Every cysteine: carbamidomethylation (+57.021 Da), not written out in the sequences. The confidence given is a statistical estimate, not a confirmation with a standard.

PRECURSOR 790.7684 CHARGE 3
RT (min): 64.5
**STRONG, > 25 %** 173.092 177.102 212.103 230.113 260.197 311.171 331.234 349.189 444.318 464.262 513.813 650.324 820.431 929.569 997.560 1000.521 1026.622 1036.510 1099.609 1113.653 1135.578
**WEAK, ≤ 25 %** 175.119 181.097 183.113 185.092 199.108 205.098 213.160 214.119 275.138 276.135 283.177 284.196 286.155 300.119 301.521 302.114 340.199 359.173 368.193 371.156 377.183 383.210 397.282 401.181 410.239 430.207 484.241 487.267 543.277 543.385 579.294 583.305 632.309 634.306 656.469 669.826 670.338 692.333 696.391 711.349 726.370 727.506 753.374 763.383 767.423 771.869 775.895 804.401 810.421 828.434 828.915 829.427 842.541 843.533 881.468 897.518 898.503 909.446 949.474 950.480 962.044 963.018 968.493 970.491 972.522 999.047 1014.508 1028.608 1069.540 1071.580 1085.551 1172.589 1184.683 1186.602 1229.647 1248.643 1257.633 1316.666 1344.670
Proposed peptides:
- TAGFAEARPVWASPSDALVLALK (prob. 0.99)
Modifications: none
Elemental formula: C109H172N28O31
Error: +3.8 ppm
Cleavages seen: 18 of 22
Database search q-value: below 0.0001
Measured neutral mass: 2369.283 Da
Peak annotations: 173.092 [b2], 177.102 [internal GF-CO], 185.092 [internal SP], 205.098 [internal GF], 212.103 [b3-H2O], 213.160 [internal LV], 230.113 [b3], 260.197 [y2], 276.135 [internal AGF], 284.196 [internal ALV], 286.155 [internal VW], 300.119 [internal PSD], 331.234 [y3], 349.189 [a4], 359.173 [b4-H2O], 371.156 [internal PSDA], 377.183 [b4], 383.210 [internal PVW], 397.282 [internal ALVL], 430.207 [b5-H2O], 444.318 [y4], 484.241 [internal PSDAL], 513.813 [y10^2+], 543.385 [y5], 583.305 [internal PSDALV], 656.469 [y6], 727.506 [y7], 804.401 [b8], 842.541 [y8], 897.518 [y17^2+], 929.569 [y9], 962.044 [y18^2+], 972.522 [a10], 997.560 [y19^2+], 1000.521 [b10], 1026.622 [y10], 1099.609 [y21^2+], 1113.653 [y11], 1184.683 [y12], 1186.602 [b11], 1229.647 [a12], 1257.633 [b12], 1344.670 [b13]

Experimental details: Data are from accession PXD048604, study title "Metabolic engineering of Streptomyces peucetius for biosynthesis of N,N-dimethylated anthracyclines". Sample organism: Streptomyces peucetius subsp. caesius. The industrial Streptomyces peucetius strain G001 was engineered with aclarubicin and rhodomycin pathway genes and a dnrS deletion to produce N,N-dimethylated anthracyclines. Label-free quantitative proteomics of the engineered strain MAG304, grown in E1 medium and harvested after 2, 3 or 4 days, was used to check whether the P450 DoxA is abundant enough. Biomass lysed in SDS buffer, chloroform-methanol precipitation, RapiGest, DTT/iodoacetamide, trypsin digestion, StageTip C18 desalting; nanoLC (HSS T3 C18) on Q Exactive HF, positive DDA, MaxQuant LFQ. Proteins were digested with trypsin. Fragmentation was carried out by HCD, with Q Exactive HF as the instrument.